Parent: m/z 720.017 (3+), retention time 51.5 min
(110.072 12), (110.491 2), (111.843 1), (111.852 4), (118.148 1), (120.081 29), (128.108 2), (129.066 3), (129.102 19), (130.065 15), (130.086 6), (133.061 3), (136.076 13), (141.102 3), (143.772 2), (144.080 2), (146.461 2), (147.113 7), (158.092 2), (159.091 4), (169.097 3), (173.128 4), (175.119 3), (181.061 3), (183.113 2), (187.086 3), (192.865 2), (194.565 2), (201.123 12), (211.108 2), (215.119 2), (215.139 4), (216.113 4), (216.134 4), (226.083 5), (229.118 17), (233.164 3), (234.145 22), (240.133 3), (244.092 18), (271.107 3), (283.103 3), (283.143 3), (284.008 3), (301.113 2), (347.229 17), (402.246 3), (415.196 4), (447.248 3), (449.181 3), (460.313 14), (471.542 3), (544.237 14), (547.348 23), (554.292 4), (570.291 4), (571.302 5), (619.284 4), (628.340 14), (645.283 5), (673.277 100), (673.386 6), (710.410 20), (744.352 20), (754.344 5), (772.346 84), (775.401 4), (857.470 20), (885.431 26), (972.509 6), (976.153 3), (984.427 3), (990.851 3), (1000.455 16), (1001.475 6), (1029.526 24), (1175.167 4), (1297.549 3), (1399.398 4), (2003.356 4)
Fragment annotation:
147.11	y1 +K
234.15	y2 +S
347.23	y3 +L
460.31	y4 +L
547.35	y5 +S
710.41	y6 +Y
857.47	y7 +F
972.51	y8 +D
1029.53	y9 +G
415.20	b3 +REE
544.24	b4 +E
673.28	b5 +E
772.35	b6 +V
885.43	b7 +L
1000.46	b8 +D
129.10	y1-H2O
130.09	y1-NH3
216.13	y2-H2O
570.29	y10-H2O^2
754.34	b6-H2O
645.28	a5
744.35	a6
173.13	int SL-CO
183.11	int SL-H2O
201.12	int SL
211.11	int EV-H2O
229.12	int EV
244.09	int DQ
301.11	int DQG
120.08	imm(F)
136.08	imm(Y)
Leading candidate: REEEEVLDQGDFYSLLSK at M+1
Posterior probability: 90%
Monoisotopic mass: 2156.0273 Da
Intensity explained: 75%
Cleavages seen: 15 of 17
Precursor neutral mass: 2157.029 Da (M+1 peak)
Order not fixed by the main ion series: R1-E3

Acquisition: Organism(s): Homo sapiens. The peptides result from digestion with trypsin. Which fragmentation method? HCD.